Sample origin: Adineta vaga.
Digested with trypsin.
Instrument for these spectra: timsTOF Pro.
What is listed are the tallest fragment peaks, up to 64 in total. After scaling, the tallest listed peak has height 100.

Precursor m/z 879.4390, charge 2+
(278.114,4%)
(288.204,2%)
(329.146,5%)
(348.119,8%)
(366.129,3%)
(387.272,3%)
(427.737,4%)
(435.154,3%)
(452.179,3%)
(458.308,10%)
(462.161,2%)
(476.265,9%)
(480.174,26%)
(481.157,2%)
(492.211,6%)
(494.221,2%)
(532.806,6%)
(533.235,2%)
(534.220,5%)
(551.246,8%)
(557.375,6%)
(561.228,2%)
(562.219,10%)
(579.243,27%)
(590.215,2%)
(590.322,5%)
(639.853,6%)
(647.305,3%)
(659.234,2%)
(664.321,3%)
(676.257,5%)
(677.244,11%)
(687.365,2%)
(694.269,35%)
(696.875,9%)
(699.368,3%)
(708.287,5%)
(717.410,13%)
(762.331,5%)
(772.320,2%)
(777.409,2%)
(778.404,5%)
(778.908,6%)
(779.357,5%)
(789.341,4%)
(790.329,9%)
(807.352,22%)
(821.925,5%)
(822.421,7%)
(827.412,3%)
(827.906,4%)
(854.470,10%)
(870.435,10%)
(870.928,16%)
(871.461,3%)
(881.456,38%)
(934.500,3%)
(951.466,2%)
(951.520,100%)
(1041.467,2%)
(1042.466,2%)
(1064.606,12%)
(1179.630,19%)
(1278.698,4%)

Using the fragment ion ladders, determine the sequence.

Precursor at m/z 879.4390 and 2+, hence neutral mass 1756.863 Da.

y series, reading in from the C-terminus, initial value water plus a proton (19.018):
y2 288.204: +269.186 = perhaps L/I + R (order unknown)
y3 387.272: +99.068 = V
y4 458.308: +71.036 = A
y5 557.375: +99.067 = V
y6 717.410: +160.035 = C(+57.02)
y7 854.470: +137.060 = H
y8 951.520: +97.050 = P
y9 1064.606: +113.086 = L/I
y10 1179.630: +115.024 = D
y11 1278.698: +99.068 = V
Remainder from the last y ion to MH+: 479.17 = an unresolved gap

Reading from the N-terminal end, the b series starts at a proton (1.007):
b? 366.129: +365.122 = an unresolved gap
b? 480.174: +114.045 = N
b? 579.243: +99.069 = V
b? 694.269: +115.026 = D
b? 807.352: +113.083 = L/I
b? 1041.467: +234.115 = perhaps A + Y, or F + S, or H + P (order unknown)

These steps get as far as [gap 365.122]NVDLPHC[+57.0215]VAV[gap 269.186], leaving the gaps open. L = Leu or Ile.

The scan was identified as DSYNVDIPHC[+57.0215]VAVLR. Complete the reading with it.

The gap of 365.122 is DSY, calculated 365.122.
The gap of 269.186 is LR, calculated 269.185.
Whole peptide: calculated 1756.857 Da, measured 1756.863.

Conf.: very high, 99%
Fragment ions: 278.114 is internal-YN | 288.204 is y2 | 329.146 is internal-NVD | 348.119 is b3-H2O | 366.129 is b3 | 387.272 is y3 | 427.737 is y7 2+ | 452.179 is a4 | 458.308 is y4 | 462.161 is b4-H2O | 476.265 is y8 2+ | 480.174 is b4 | 492.211 is internal-YNVD | 494.221 is internal-PHC[+57.0215]V | 532.806 is y9 2+ | 551.246 is a5 | 557.375 is y5 | 561.228 is b5-H2O | 562.219 is b5-NH3 | 579.243 is b5 | 590.322 is y10 2+ | 639.853 is y11 2+ | 664.321 is internal-PHC[+57.0215]VAV | 676.257 is b6-H2O | 677.244 is b6-NH3 | 694.269 is b6 | 696.875 is y12 2+ | 717.410 is y6 | 778.404 is y13 2+ | 778.908 is y13 2+ 13C | 779.357 is a7 | 789.341 is b7-H2O | 790.329 is b7-NH3 | 807.352 is b7 | 821.925 is y14 2+ | 822.421 is y14 2+ 13C | 854.470 is y7 | 870.435 is precursor-H2O 2+ | 870.928 is precursor-NH3 2+ | 934.500 is y8-NH3 | 951.520 is y8 | 1041.467 is b9 | 1042.466 is b9 13C | 1064.606 is y9 | 1179.630 is y10 | 1278.698 is y11